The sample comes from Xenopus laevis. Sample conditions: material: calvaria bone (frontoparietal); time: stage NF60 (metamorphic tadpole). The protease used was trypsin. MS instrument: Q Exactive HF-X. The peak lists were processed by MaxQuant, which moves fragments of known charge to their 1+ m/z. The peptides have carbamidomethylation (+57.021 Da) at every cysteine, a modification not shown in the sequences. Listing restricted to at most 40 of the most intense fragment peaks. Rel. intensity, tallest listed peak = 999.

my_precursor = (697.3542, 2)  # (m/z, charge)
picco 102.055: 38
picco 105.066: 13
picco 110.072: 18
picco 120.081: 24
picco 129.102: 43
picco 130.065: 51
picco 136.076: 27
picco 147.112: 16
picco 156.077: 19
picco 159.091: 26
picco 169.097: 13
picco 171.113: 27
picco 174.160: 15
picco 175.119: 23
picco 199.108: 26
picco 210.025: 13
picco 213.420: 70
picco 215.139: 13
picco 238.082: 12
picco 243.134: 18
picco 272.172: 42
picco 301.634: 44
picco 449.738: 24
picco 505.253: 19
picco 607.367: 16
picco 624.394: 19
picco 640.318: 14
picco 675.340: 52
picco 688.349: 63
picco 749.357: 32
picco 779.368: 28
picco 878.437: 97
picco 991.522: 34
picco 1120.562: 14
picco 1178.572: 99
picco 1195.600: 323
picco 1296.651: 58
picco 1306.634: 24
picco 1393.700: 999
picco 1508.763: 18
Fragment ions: 175.119 = y1, 272.172 = y2, 624.394 = y5, 449.738 = y7++, 1195.600 = y10, 1296.651 = y11, 199.108 = b2, 607.367 = y5-NH3, 505.253 = y8-H2O++, 1178.572 = y10-NH3, 640.318 = y11-NH3++, 171.113 = a2, 688.349 = prec-H2O++, 1393.700 = prec, 102.055 = immonium E
Sequence: PTPAENCPVRPR
P(correct): 0.99
Runners-up: n/a
Precursor mass error: +0.5 ppm; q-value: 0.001; Termini: one end was not made by the enzyme